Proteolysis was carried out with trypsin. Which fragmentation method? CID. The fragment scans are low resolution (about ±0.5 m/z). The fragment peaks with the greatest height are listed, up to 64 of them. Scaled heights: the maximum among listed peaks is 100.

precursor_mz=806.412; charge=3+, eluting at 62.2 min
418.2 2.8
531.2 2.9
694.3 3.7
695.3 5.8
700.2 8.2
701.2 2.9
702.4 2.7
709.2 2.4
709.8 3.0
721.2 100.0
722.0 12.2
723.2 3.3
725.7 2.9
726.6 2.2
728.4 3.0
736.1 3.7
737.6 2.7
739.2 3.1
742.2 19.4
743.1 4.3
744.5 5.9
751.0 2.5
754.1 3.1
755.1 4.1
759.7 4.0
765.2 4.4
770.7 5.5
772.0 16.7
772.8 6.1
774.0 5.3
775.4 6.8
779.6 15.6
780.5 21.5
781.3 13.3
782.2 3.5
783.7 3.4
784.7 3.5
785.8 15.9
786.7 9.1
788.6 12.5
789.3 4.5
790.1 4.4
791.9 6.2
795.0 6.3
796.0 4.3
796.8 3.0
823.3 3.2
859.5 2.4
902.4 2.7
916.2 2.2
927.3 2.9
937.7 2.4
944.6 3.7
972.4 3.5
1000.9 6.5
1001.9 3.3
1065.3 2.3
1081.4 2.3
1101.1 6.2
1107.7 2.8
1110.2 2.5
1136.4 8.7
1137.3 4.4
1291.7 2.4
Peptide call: [Carbamidomethyl]-AKPKEADESLNFEEQILEAAK
Posterior probability: 0.25
Measured neutral mass: 2416.214 Da
Matched peaks: 418.2 -> y4; 531.2 -> y5; 721.2 -> y19 3+; 780.5 -> b7-NH3; 781.3 -> b7-NH3 M+1; 1136.4 -> b20 2+ or y20-H2O 2+; 1291.7 -> y11